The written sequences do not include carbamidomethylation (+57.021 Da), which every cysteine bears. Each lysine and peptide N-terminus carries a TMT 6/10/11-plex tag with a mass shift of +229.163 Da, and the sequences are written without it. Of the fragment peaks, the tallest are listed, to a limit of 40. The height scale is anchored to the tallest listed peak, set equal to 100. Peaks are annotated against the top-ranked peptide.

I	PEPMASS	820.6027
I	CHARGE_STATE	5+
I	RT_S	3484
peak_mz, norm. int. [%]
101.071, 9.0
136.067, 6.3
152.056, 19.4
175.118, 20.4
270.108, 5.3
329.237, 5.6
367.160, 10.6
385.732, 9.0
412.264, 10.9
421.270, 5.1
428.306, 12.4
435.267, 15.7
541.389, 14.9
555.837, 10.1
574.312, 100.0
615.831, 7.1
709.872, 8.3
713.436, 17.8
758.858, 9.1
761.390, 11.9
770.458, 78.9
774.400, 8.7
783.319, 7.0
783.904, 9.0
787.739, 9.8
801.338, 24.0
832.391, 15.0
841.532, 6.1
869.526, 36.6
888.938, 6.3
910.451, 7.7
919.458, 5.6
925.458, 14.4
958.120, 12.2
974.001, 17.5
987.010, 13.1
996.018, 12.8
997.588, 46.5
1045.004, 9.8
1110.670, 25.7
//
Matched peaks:
175.118 y1 +R
574.312 y10 2+
758.858 y13 2+ +STT(ph)
832.391 y14 2+ +F
888.938 y15 2+ +L
1045.004 y19 2+
329.237 b1 +V
428.306 b2 +V
541.389 b3 +L
713.436 b5 +GD
770.458 b6 +G
869.526 b7 +V
997.588 b8 +Q
1110.670 b9 +L
615.831 y11-H3PO4 2+
709.872 y13-H3PO4 2+
996.018 y19-H3PO4 2+
841.532 a7
270.108 internal-PGD
367.160 internal-PPGD
101.071 imm Q
ID: VVLGDGVQLPPGDYSTT(ph)PGGTLFSTT(ph)PGGTRIIYDR via the M+2 peak (about even); alternatively VVLGDGVQLPPGDYS(ph)TTPGGTLFSTT(ph)PGGTRIIYDR via the M+2 peak (less likely); alternatively VVLGDGVQLPPGDY(ph)STTPGGTLFSTT(ph)PGGTRIIYDR via the M+2 peak (less likely); alternatively VVLGDGVQLPPGDYST(ph)TPGGTLFSTT(ph)PGGTRIIYDR via the M+2 peak (less likely)
Too few site-determining ions to place the modification firmly.
From protein: Eukaryotic translation initiation factor 4E-binding protein 1 (EIF4EBP1, Q13541)
Protein positions: 21-56
Protein's organism: Homo sapiens

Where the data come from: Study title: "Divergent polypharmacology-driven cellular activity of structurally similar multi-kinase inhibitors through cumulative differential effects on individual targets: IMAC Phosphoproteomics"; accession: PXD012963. Organism: Homo sapiens. The study compares two structurally related multi-kinase inhibitors, foretinib and cabozantinib, in lung cancer cells to explain their different anticancer activity. This dataset holds IMAC phosphoproteomics of H1155 cells treated with either drug or DMSO in duplicate, with all six samples combined in one TMT 6-plex pool and split into fractions. H1155 cells treated 3 h with 1 µM drug or DMSO; TMT 6-plex labelling, basic pH reversed-phase fractionation into 12 fractions, IMAC phosphopeptide enrichment; nano C18 LC, 120 min gradient, Q Exactive Plus data-dependent MS/MS. Recorded for this sample: strain: NCI-H1155; material: cells; health: lung cancer cell line; dose: 1 µM; time: 3 h; extract: IMAC phosphopeptide enrichment; tmt channels: DMSO vehicle, foretinib, cabozantinib (duplicates each). Cleavage enzyme: trypsin.